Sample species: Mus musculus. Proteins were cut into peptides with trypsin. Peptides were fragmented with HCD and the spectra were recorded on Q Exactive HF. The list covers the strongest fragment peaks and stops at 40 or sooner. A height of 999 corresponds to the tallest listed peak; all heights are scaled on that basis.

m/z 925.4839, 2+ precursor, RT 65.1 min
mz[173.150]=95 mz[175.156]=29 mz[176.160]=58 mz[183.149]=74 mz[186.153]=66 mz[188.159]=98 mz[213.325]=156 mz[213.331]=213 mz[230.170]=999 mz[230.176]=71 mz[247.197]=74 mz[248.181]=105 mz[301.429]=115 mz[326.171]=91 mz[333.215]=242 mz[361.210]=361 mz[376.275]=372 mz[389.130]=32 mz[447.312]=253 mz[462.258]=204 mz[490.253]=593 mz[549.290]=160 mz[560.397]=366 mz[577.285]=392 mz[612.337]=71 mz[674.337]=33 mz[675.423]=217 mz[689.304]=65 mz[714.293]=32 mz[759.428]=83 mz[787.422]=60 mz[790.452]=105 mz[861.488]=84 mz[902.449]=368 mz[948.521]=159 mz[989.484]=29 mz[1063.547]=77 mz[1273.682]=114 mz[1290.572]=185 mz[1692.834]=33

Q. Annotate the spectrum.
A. 230.170 -> whole tag, 326.171 -> int PID, 333.215 -> a1, 361.210 -> b1, 376.275 -> y1, 389.130 -> int DSAD, 447.312 -> y2, 462.258 -> a2, 490.253 -> b2, 549.290 -> a3, 560.397 -> y3, 577.285 -> b3, 674.337 -> b4, 675.423 -> y4, 759.428 -> a5, 787.422 -> b5, 790.452 -> y5, 861.488 -> y6, 902.449 -> b6, 948.521 -> y7, 989.484 -> b7, 1063.547 -> y8, 1273.682 -> y10, 1290.572 -> b10

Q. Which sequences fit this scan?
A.
#1 (+229.16)-MESPIDSADDLAK(+229.16), very high

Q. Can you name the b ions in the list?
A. b1, b2, b3, b4, b5, b6, b7 and b10.

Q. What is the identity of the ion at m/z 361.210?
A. Identity of m/z 361.210: b1 - the first residue (M), charge 1+.